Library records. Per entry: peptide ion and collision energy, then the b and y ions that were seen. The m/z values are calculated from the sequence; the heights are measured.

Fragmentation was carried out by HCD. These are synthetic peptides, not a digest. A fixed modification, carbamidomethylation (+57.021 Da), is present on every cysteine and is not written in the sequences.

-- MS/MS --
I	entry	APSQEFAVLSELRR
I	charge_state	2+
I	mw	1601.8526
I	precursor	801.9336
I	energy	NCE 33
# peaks
169.097;2437 = b2+ | 175.119;10000 = y1+ |
256.129;1295 = b3+ | 331.220;533 = y2+ |
384.188;1871 = b4+ | 444.304;2712 = y3+ |
472.288;384 = y8++ | 513.230;3027 = b5+ |
545.822;3391 = y9++ | 573.347;536 = y4+ |
610.343;894 = y10++ | 660.379;932 = y5+ |
674.373;2385 = y11++ | 714.878;160 = b13++ |
717.889;5713 = y12++ | 731.336;1516 = b7+ |
766.415;8545 = y13++ | 773.463;2201 = y6+ |
830.404;1395 = b8+ | 872.531;1472 = y7+ |
943.568;2036 = y8+ | 1090.637;2769 = y9+ |
1219.679;1068 = y10+ | 1272.647;145 = b12+ |
1347.738;418 = y11+ | 1428.748;2347 = b13+ |
1434.770;814 = y12+

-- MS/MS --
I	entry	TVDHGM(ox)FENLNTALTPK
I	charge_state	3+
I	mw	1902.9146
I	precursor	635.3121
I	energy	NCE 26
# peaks
147.113;1111 = y1+ | 201.123;2203 = b2+ |
244.166;3801 = y2+ | 329.137;338 = b6++ |
345.213;3184 = y3+ | 402.671;374 = b7++ |
458.297;1102 = y4+ | 467.192;1703 = b8++ |
524.214;3918 = b9++ | 529.334;2325 = y5+ |
580.756;3562 = b10++ | 630.382;4641 = y6+ |
657.266;2041 = b6+ | 688.301;1060 = b12++ |
744.425;10000 = y7+ | 804.334;2581 = b7+ |
852.406;2874 = y15++ | 857.509;2896 = y8+ |
933.377;2211 = b8+ | 971.552;2484 = y9+ |
1047.420;4814 = b9+ | 1160.504;904 = b10+

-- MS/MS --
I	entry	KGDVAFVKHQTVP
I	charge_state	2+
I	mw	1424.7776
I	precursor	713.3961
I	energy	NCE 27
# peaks
116.071;246 = y1+ | 215.139;109 = y2+ |
301.151;269 = b3+ | 400.219;176 = b4+ |
471.256;178 = b5+ | 555.806;289 = b10++ |
581.304;118 = y5+ | 606.330;1202 = b11++ |
618.325;229 = b6+ | 649.349;169 = y12++ |
655.864;10000 = b12++ | 709.399;167 = y6+ |
717.393;466 = b7+ | 845.488;178 = b8+

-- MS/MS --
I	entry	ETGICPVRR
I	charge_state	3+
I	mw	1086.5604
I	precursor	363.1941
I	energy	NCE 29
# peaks
166.114;27 = y2++ | 175.119;1862 = y1+ |
215.648;43 = y3++ | 231.098;53 = b2+ |
264.174;2527 = y4++ | 331.220;97 = y2+ |
344.190;9058 = y5++ | 400.732;1577 = y6++ |
429.242;10000 = y7++ | 479.766;1367 = y8++ |
527.341;980 = y4+ | 687.372;334 = y5+

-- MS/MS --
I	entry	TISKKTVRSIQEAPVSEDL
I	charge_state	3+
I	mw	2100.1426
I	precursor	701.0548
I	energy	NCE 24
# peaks
132.102;2129 = y1+ | 215.139;251 = b2+ |
247.129;5190 = y2+ | 376.171;393 = y3+ |
463.203;972 = y4+ | 557.851;165 = b10++ |
558.361;148 = b5+ | 621.880;637 = b11++ |
659.325;973 = y6+ | 686.401;1295 = b12++ |
721.920;8696 = b13++ | 730.362;181 = y7+ |
770.446;1804 = b14++ | 819.981;10000 = b15++ |
863.497;3174 = b16++ | 928.018;5181 = b17++ |
944.013;276 = y17++ | 985.531;5796 = b18++ |
1442.833;369 = b13+

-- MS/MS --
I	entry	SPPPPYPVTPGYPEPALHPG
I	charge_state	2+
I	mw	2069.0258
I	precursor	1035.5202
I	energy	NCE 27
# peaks
173.092;570 = y2+ | 185.092;1030 = b2+ |
282.145;751 = b3+ | 310.151;1349 = y3+ |
379.198;350 = b4+ | 423.235;118 = y4+ |
476.250;76 = b5+ | 567.783;35 = y11++ |
591.325;914 = y6+ | 618.306;53 = y12++ |
639.314;767 = b6+ | 716.367;236 = y14++ |
736.366;45 = b7+ | 797.899;50 = y15++ |
817.420;606 = y8+ | 835.435;264 = b8+ |
846.425;438 = y16++ | 894.951;2201 = y17++ |
936.483;413 = b9+ | 943.478;10000 = y18++ |
949.478;502 = b18++ | 980.484;71 = y9+ |
992.004;474 = y19++ | 1037.505;101 = y10+ |
1134.558;980 = y11+ | 1235.605;350 = y12+ |
1253.620;210 = b12+ | 1334.674;48 = y13+ |
1431.727;1044 = y14+ | 1479.715;244 = b14+ |
1594.790;89 = y15+ | 1691.843;448 = y16+ |
1760.889;126 = b17+ | 1788.896;441 = y17+ |
1885.948;221 = y18+

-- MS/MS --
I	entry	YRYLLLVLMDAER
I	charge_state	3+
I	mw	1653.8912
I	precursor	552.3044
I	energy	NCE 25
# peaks
175.119;420 = y1+ | 304.162;329 = y2+ |
311.137;652 = y5++ | 320.172;50 = b2+ |
355.205;428 = b5++ | 367.679;1671 = y6++ |
375.199;1472 = y3+ | 411.747;1282 = b6++ |
417.213;509 = y7++ | 461.281;1694 = b7++ |
473.755;60 = y8++ | 490.226;5977 = y4+ |
517.823;547 = b8++ | 596.319;735 = b4+ |
621.266;10000 = y5+ | 709.403;3127 = b5+ |
734.350;7471 = y6+ | 822.487;7002 = b6+ |
833.419;2227 = y7+ | 921.556;6411 = b7+ |
946.503;395 = y8+ | 1034.640;1555 = b8+

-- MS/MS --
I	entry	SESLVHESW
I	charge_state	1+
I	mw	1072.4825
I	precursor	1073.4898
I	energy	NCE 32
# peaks
205.097;484 = y1+ | 217.082;1406 = b2+ |
292.129;214 = y2+ | 304.114;2939 = b3+ |
417.198;3035 = b4+ | 421.172;209 = y3+ |
516.266;1752 = b5+ | 558.231;10000 = y4+ |
653.325;6641 = b6+ | 657.299;1372 = y5+ |
770.383;246 = y6+ | 782.368;6313 = b7+ |
857.415;514 = y7+ | 869.400;2438 = b8+

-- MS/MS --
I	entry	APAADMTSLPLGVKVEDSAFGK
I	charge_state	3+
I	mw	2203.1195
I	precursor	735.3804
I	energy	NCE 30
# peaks
147.113;2008 = y1+ | 169.097;9595 = b2+ |
204.134;3770 = y2+ | 240.134;7856 = b3+ |
311.171;2283 = b4+ | 351.203;2439 = y3+ |
426.198;2095 = b5+ | 490.756;1649 = y9++ |
509.272;2600 = y5+ | 540.290;343 = y10++ |
557.239;953 = b6+ | 568.801;1085 = y11++ |
624.299;1221 = y6+ | 673.869;10000 = y13++ |
730.411;2003 = y14++ | 753.341;2427 = y7+ |
773.927;2532 = y15++ | 824.451;4878 = y16++ |
852.410;3511 = y8+ | 858.403;1215 = b9+ |
889.971;4114 = y17++ | 947.485;5391 = y18++ |
980.505;3652 = y9+ | 983.004;7021 = y19++ |
1018.522;6377 = y20++ | 1079.573;497 = y10+ |
1136.595;2385 = y11+ | 1249.679;596 = y12+ |
1346.731;9263 = y13+ | 1546.848;396 = y15+

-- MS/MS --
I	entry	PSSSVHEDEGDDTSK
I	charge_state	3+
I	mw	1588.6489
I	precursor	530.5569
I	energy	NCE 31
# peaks
147.113;956 = y1+ | 185.092;2252 = b2+ |
234.145;349 = y2+ | 272.124;350 = b3+ |
298.145;781 = b6++ | 335.193;1207 = y3+ |
362.667;422 = b7++ | 450.219;913 = y4+ |
566.723;2416 = y10++ | 616.257;936 = y11++ |
622.268;1083 = y6+ | 659.773;1709 = y12++ |
703.289;10000 = y13++ | 746.805;1914 = y14++ |
751.310;1201 = y7+ | 866.337;1619 = y8+ |
995.380;1527 = y9+ | 1132.439;696 = y10+

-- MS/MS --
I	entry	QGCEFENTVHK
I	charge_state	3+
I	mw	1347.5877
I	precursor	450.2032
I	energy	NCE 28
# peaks
147.113;3621 = y1+ | 186.087;2262 = b2+ |
242.648;568 = y4++ | 284.172;5894 = y2+ |
299.669;2430 = y5++ | 346.118;388 = b3+ |
364.190;2603 = y6++ | 383.240;2477 = y3+ |
437.725;8730 = y7++ | 475.161;2837 = b4+ |
484.288;4478 = y4+ | 502.246;4382 = y8++ |
582.261;2727 = y9++ | 598.331;10000 = y5+ |
601.748;412 = b10++ | 610.772;1946 = y10++ |
622.229;1203 = b5+ | 727.373;5435 = y6+ |
874.442;1604 = y7+